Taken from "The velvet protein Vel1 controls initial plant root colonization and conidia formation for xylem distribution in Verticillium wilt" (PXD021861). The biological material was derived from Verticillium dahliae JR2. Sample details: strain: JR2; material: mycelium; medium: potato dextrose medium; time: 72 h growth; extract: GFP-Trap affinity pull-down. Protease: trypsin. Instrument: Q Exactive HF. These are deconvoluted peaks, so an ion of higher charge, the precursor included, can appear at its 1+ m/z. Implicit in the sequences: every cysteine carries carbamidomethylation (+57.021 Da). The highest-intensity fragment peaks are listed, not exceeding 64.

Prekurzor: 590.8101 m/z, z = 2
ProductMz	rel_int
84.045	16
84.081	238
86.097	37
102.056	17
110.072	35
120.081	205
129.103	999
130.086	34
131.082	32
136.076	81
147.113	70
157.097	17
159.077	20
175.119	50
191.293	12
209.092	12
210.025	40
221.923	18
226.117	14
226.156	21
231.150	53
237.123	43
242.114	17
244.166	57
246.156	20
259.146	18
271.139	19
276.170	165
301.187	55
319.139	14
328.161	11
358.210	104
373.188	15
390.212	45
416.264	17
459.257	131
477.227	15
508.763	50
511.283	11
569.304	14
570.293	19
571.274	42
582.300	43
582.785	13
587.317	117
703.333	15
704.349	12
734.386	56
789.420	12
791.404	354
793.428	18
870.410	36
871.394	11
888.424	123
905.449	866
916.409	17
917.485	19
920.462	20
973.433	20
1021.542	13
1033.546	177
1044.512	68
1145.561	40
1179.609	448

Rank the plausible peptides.
#1 FKNGFQTGGPK: 99%

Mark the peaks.
y1+ 147.11
y2+ 244.17
y3+ 301.19
y4+ 358.21
y5+ 459.26
y6+ 587.32
y7+ 734.39
y8+ 791.40
y9+ 905.45
y10+ 1033.55
b2+ 276.17
b3+ 390.21
y1-H2O+ 129.10
y1-NH3+ 130.09
y2-H2O+ 226.16
y6-H2O+ 569.30
y6-NH3+ 570.29
y9-NH3+ 888.42
y10-NH3++ 508.76
b2-NH3+ 259.15
b3-NH3+ 373.19
b6-H2O+ 704.35
precursor-NH3++ 582.30
TG-CO internal 131.08
TG internal 159.08
NGF internal 319.14
Q-NH3 immonium 84.05
K-NH3 immonium 84.08
F immonium 120.08

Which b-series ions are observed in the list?
b2 and b3.

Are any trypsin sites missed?
1, C-terminal to K2.

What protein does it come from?
Ribosomal protein L37 (BJF96_g8757, A0A2J8F9L4), residues 74 to 84.